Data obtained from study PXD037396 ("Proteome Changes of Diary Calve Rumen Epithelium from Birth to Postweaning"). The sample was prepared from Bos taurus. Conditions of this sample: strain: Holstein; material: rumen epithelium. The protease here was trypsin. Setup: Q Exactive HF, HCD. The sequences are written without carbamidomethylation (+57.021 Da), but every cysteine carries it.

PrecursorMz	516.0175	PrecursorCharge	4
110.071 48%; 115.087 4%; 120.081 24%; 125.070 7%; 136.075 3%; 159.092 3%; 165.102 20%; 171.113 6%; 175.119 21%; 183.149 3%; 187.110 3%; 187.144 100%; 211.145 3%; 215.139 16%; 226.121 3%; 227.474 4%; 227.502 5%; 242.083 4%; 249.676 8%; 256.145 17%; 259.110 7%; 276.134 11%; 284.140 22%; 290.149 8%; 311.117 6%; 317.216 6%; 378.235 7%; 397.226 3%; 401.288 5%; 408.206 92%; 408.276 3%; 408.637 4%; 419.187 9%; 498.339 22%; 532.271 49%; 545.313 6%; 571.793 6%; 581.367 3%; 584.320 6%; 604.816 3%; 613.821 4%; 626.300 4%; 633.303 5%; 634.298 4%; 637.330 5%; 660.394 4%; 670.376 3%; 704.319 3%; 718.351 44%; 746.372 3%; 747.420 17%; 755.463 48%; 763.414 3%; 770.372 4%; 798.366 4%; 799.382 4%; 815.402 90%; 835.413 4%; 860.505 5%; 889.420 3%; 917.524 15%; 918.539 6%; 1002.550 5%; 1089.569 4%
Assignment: [Acetyl]-MHPQSVLHSGYFHPLLR
Confidence: 99%
Formula: C95H141N27O23S
Calculated monoisotopic mass: 2060.0414 Da
Cleavages seen: 9 of 16
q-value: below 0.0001
Protein: Delta-aminolevulinic acid dehydratase (ALAD, Q58DK5)
Location: 1-17
Organism: Bos taurus
Ions assigned: 110.071 imm H; 120.081 imm F; 136.075 imm Y; 175.119 y1; 249.676 y4²⁺; 311.117 b2; 401.288 y3; 498.339 y4; 584.320 y15³⁺; 604.816 y10-H2O²⁺; 613.821 y10²⁺; 670.376 y11²⁺; 704.319 b6-H2O; 763.414 y13²⁺; 835.413 b7; 1002.550 y8; 1089.569 y9
Looks chimeric with: LGLSTLEGLK [z=2] - 171.113 b2; 317.216 y3; 660.394 y6; 747.420 y7; 860.505 y8; 917.524 y9